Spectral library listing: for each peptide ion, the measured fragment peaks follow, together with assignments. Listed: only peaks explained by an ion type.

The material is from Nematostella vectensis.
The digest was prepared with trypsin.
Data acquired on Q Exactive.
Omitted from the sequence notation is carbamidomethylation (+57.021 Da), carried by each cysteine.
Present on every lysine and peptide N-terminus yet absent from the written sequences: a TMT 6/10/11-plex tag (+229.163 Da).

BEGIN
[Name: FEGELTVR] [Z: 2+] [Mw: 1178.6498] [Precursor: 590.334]
(102.055 6)(E immonium) (112.087 8)(R-NH3 immonium) (120.081 9)(F immonium)
(158.092 19)(y1-NH3+) (173.128 8)(internal TV-CO) (175.119 100)(y1+)
(201.123 9)(internal TV) (230.170 57)(whole tag) (257.160 13)(y2-NH3+)
(274.186 7)(y2+) (349.243 10)(a1+) (358.207 7)(y3-NH3+)
(377.237 15)(b1+) (478.285 6)(a2+) (488.318 24)(y4+)
(506.280 15)(b2+) (563.301 9)(b3+) (581.326 13)(precursor-H2O++)
(664.348 11)(a4+) (674.382 27)(y6+) (692.343 62)(b4+)
(777.433 8)(a5+) (803.426 17)(y7+) (805.427 33)(b5+)
(888.464 20)(b6-H2O+) (906.474 31)(b6+) (987.533 5)(b7-H2O+)
END
Reliability: confident

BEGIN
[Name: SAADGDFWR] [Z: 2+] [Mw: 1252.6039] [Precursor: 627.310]
(112.087 11)(R-NH3 immonium) (120.081 35)(F immonium) (158.092 17)(y1-NH3+)
(159.091 62)(W immonium) (175.119 93)(y1+) (230.170 56)(whole tag)
(289.206 8)(a1+) (317.202 18)(b1+) (344.171 20)(y2-NH3+)
(361.197 7)(y2+) (388.239 13)(b2+) (459.276 12)(b3+)
(508.266 88)(y3+) (574.302 50)(b4+) (618.302 8)(precursor-H2O++)
(631.323 10)(b5+) (680.313 58)(y5+) (746.350 100)(b6+)
(865.423 10)(a7+) (893.419 27)(b7+) (937.414 12)(y8+)
END
Reliability: confident

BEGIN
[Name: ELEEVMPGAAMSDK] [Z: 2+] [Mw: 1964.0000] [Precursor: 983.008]
(230.169 82)(whole tag) (331.217 14)(a1+) (359.211 46)(b1+)
(376.274 80)(y1+) (472.295 20)(b2+) (578.332 15)(y3+)
(601.337 36)(b3+) (702.383 18)(a4+) (709.375 28)(y4+)
(730.379 96)(b4+) (780.409 16)(y5+) (801.451 18)(a5+)
(829.447 89)(b5+) (960.487 66)(b6+) (1005.519 100)(y8+)
(1136.559 31)(y9+) (1235.630 13)(y10+)
END
Reliability: confident

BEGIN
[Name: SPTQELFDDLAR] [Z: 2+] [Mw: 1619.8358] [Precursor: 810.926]
(102.055 13)(E immonium) (120.081 24)(F immonium) (158.092 9)(y1-NH3+)
(175.119 50)(y1+) (229.129 9)(y2-NH3+) (230.170 100)(whole tag)
(246.155 8)(y2+) (289.207 31)(a1+) (317.202 61)(b1+)
(359.239 68)(y3+) (378.127 7)(internal FDD) (474.267 54)(y4+)
(515.302 9)(b3+) (643.360 12)(b4+) (736.363 9)(y6+)
(772.402 34)(b5+) (849.440 14)(y7+) (885.486 18)(b6+)
(978.485 7)(y8+) (1147.584 13)(b8+) (1262.608 42)(b9+)
(1304.646 52)(y11+)
END
Reliability: confident